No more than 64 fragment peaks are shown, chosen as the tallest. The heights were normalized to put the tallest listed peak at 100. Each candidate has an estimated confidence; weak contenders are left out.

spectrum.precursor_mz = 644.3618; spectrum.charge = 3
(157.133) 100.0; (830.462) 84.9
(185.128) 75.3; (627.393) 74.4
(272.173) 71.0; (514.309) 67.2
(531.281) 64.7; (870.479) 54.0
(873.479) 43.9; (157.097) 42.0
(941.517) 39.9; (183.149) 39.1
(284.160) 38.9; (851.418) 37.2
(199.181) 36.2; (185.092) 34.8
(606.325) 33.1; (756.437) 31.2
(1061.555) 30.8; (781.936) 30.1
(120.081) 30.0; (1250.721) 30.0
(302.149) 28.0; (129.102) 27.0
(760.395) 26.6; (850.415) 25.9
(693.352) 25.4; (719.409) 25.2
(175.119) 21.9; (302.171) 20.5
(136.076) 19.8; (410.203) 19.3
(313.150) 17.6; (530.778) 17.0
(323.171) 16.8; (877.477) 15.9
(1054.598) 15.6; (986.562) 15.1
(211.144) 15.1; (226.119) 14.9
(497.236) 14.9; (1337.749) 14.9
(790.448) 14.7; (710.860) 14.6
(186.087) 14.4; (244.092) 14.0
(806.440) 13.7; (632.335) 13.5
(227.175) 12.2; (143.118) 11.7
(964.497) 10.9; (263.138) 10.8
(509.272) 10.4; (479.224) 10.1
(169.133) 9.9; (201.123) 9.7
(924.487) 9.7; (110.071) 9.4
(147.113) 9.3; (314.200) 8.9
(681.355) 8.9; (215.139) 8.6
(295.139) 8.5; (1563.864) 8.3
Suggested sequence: AISPPQSPVLANEIK[GG]PR
Confidence in the match: near certain, 99%
Modifications: a diglycine remnant of ubiquitin on K15; Calculated monoisotopic mass: 1930.0636 Da; Mass error: -0.0 ppm; Matched intensity: 61%; Cleavages seen: 12 of 16; Neutral mass: 1930.064 Da; Order not shown by the fragments: A1-I2, S3-P4, P5-Q6, P8-V9
What each peak is:
(157.133) 100.0 "a2"; (830.462) 84.9 "b15++"
(185.128) 75.3 "b2"; (627.393) 74.4 "y4"
(272.173) 71.0 "y2"; (514.309) 67.2 "y3"
(531.281) 64.7 "?"; (870.479) 54.0 "y6"
(873.479) 43.9 "?"; (157.097) 42.0 "int SP-CO"
(941.517) 39.9 "y7"; (183.149) 39.1 "?"
(284.160) 38.9 "int SPV"; (851.418) 37.2 "?"
(199.181) 36.2 "?"; (185.092) 34.8 "int SP"
(606.325) 33.1 "int PPQSPV"; (756.437) 31.2 "y5"
(1061.555) 30.8 "?"; (781.936) 30.1 "y13++"
(120.081) 30.0 "?"; (1250.721) 30.0 "y10"
(302.149) 28.0 "?"; (129.102) 27.0 "?"
(760.395) 26.6 "b8-H2O"; (850.415) 25.9 "?"
(693.352) 25.4 "?"; (719.409) 25.2 "?"
(175.119) 21.9 "y1"; (302.171) 20.5 "?"
(136.076) 19.8 "?"; (410.203) 19.3 "int SPPQ"
(313.150) 17.6 "int PQS"; (530.778) 17.0 "?"
(323.171) 16.8 "int PPQ"; (877.477) 15.9 "b9"
(1054.598) 15.6 "y8"; (986.562) 15.1 "?"
(211.144) 15.1 "?"; (226.119) 14.9 "int PQ"
(497.236) 14.9 "?"; (1337.749) 14.9 "y11"
(790.448) 14.7 "?"; (710.860) 14.6 "?"
(186.087) 14.4 "int AN"; (244.092) 14.0 "int NE"
(806.440) 13.7 "?"; (632.335) 13.5 "?"
(227.175) 12.2 "?"; (143.118) 11.7 "?"
(964.497) 10.9 "?"; (263.138) 10.8 "?"
(509.272) 10.4 "int PQSPV"; (479.224) 10.1 "?"
(169.133) 9.9 "?"; (201.123) 9.7 "int IS"
(924.487) 9.7 "y7-NH3"; (110.071) 9.4 "?"
(147.113) 9.3 "?"; (314.200) 8.9 "y4++"
(681.355) 8.9 "b7"; (215.139) 8.6 "?"
(295.139) 8.5 "int PQS-H2O"; (1563.864) 8.3 "?"

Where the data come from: The sample was taken from Phaffia rhodozyma. Protease for the digest: trypsin. How were the spectra acquired? On Q Exactive HF-X, using HCD.